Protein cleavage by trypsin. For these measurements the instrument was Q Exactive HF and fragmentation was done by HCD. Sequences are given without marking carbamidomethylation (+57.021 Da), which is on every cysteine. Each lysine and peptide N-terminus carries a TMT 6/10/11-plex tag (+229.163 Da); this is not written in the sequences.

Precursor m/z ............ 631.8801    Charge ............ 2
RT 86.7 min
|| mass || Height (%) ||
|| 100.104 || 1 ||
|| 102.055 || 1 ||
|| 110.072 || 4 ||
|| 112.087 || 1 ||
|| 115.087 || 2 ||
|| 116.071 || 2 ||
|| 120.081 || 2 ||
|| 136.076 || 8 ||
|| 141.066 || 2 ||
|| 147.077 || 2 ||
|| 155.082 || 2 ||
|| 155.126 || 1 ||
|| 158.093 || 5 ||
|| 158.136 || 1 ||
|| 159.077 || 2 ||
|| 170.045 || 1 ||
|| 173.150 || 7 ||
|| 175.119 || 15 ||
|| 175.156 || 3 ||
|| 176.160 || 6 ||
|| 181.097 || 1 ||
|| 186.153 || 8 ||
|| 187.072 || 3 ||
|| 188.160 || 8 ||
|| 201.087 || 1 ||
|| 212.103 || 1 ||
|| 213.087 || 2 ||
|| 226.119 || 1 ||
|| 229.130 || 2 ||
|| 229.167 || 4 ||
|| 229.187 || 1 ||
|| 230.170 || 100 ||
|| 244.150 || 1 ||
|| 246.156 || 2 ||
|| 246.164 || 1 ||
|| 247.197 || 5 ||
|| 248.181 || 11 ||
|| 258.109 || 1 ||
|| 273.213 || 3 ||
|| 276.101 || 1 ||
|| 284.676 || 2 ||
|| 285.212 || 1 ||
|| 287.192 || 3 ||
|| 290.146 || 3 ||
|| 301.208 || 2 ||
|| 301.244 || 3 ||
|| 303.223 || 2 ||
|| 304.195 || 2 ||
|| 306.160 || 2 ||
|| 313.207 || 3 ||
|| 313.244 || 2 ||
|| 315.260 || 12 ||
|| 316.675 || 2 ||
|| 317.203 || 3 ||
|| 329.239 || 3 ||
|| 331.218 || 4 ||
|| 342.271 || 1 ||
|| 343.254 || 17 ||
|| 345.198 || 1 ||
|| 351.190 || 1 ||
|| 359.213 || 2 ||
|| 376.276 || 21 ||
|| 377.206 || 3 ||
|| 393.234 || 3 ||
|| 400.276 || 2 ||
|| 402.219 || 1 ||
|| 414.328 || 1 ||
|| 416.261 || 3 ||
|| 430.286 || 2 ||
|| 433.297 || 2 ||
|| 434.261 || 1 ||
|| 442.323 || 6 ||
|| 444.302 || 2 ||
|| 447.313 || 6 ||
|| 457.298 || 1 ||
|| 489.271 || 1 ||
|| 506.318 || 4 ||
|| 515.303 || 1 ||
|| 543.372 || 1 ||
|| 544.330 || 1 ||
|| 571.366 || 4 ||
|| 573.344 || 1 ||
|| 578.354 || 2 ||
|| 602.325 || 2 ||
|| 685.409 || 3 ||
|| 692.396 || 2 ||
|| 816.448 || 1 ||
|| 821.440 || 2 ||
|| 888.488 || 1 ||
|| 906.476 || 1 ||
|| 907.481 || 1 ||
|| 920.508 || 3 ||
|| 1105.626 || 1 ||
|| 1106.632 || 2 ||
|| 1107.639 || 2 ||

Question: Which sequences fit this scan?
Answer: IVENMAK - very high, 99%

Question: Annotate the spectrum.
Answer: imm E at 102.055, whole tag at 230.170, a1 at 315.260, b1 at 343.254, y1 at 376.276, y5-18^2 at 402.219, a2 at 414.328, y2-17 at 430.286, b2 at 442.323, y2 at 447.313, a3 at 543.372, b3 at 571.366, y3 at 578.354, b4 at 685.409, y4 at 692.396, b5 at 816.448, y5 at 821.440, y6 at 920.508

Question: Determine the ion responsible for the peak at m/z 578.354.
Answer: m/z 578.354 is due to y3, that is, the last 3 residues (MAK), charge 1+.